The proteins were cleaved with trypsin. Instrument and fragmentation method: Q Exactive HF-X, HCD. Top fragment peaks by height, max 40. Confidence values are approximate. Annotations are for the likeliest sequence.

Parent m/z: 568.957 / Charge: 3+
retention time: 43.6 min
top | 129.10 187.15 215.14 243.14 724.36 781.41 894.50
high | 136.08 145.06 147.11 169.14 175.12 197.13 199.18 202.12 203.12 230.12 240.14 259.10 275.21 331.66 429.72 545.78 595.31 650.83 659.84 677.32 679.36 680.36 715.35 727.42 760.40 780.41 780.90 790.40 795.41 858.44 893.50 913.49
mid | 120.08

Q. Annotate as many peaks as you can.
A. y1 147.11 | y2 275.21 | y6 677.32 | y7 790.40 | y10++ 545.78 | y11++ 595.31 | y12++ 659.84 | y13++ 724.36 | y14++ 780.90 | b1 145.06 | y1-H2O 129.10 | y12-H2O++ 650.83 | y13-H2O++ 715.35 | b2-H2O 240.14

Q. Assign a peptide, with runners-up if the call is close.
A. [Carbamyl]-TLEEVGDKLGDDDKK
Probability correct: 0.90

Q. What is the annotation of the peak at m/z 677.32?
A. m/z 677.32: y6, the last 6 residues (GDDDKK), charge 1+.